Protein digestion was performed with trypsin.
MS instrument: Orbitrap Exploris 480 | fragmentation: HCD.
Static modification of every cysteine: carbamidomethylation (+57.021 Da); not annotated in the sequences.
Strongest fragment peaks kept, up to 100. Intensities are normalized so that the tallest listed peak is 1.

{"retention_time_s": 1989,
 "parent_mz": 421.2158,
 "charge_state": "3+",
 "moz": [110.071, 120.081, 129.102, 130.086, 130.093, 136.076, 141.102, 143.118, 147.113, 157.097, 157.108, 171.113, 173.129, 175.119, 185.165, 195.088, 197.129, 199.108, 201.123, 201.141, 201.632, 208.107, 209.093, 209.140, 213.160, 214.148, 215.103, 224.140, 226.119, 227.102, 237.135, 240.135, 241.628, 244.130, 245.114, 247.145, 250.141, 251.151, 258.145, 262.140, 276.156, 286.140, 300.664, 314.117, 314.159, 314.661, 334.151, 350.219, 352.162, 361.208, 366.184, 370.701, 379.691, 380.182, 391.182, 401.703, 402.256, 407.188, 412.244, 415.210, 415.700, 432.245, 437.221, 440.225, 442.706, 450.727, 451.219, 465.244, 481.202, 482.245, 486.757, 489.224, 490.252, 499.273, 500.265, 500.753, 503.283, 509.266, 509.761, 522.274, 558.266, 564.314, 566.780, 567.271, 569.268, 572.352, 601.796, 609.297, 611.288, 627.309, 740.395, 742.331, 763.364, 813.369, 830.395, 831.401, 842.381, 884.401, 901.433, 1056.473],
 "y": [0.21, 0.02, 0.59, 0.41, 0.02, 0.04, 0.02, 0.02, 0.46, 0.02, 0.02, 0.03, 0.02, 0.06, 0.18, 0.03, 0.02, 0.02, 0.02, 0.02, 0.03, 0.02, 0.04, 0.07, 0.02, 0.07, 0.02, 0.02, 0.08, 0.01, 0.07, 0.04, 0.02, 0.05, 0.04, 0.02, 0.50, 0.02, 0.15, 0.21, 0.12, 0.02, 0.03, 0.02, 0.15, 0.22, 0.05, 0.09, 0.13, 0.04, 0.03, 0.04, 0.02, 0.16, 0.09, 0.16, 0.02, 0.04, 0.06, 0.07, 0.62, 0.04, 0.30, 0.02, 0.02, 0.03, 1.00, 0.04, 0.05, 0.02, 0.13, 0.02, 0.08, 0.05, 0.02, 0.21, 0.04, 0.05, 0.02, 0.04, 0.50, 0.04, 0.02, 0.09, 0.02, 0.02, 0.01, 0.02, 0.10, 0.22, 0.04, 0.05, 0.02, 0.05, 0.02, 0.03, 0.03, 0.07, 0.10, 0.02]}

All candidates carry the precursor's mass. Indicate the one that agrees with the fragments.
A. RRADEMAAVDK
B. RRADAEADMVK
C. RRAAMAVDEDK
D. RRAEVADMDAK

RRADEMAAVDK, labeled A.

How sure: 99%
Ion assignments: 129.10 (y1-H2O) | 130.09 (y1-NH3) | 143.12 (int. AV-CO) | 147.11 (y1) | 157.11 (b2²⁺) | 171.11 (int. AV) | 215.10 (int. VD) | 241.63 (b4-NH3²⁺) | 244.13 (y2-H2O) | 245.11 (y2-NH3) | 250.14 (b4²⁺) | 262.14 (y2) | 286.14 (int. AVD) | 314.66 (b5²⁺) | 361.21 (y3) | 380.18 (b6²⁺) | 407.19 (b7-NH3²⁺) | 415.21 (parent-H2O³⁺) | 415.70 (b7²⁺) | 432.25 (y4) | 442.71 (b8-NH3²⁺) | 451.22 (b8²⁺) | 482.25 (b4-NH3) | 499.27 (b4) | 500.75 (b9²⁺) | 503.28 (y5) | 558.27 (b10²⁺) | 611.29 (b5-NH3) | 742.33 (b6-NH3) | 763.36 (y7) | 813.37 (b7-NH3) | 830.40 (b7) | 831.40 (b7 13C) | 884.40 (b8-NH3) | 901.43 (b8)